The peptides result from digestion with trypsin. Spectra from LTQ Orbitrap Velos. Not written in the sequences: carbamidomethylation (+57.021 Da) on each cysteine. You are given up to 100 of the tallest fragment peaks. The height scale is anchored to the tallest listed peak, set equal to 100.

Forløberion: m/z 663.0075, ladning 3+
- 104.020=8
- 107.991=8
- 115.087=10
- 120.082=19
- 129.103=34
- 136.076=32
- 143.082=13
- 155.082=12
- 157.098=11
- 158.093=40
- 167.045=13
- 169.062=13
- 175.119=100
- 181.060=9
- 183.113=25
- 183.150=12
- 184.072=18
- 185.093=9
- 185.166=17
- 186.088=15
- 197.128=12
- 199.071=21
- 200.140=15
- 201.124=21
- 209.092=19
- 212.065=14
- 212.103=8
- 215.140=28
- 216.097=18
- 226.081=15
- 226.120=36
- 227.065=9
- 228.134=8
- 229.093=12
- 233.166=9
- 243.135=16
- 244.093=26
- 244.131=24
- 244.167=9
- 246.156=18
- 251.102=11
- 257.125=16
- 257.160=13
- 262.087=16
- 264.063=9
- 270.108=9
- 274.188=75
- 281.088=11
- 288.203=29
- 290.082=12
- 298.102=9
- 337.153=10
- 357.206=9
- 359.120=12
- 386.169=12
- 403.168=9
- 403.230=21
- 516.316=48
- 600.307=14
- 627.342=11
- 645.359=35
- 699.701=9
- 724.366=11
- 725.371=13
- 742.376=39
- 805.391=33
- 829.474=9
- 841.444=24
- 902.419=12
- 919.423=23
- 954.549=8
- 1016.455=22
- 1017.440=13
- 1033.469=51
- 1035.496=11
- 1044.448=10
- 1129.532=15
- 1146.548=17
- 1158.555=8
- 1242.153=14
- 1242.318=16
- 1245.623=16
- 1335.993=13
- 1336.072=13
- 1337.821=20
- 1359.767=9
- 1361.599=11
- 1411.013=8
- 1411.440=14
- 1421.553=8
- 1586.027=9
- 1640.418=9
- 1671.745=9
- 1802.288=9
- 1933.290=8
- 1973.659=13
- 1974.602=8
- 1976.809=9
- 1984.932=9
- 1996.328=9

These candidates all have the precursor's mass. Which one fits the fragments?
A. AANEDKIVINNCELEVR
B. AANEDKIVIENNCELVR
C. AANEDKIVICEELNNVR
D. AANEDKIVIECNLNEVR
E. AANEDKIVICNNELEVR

AANEDKIVINNCELEVR, listed as A. Compare the matched b and y ions: 15 for A, 11 for B, 10 for C, 11 for D and 13 for E.

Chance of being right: 0.99
Fragment assignments:
175.119: y1
274.188: y2
403.230: y3
516.316: y4
645.359: y5
805.391: y6
919.423: y7
1033.469: y8
1146.548: y9
1245.623: y10
143.082: b2
257.125: b3
386.169: b4
742.376: b7
841.444: b8
158.093: y1-NH3
257.160: y2-NH3
627.342: y5-H2O
1016.455: y8-NH3
1129.532: y9-NH3
724.366: b7-H2O
115.087: a2
359.120: int. NED
403.168: int. CEL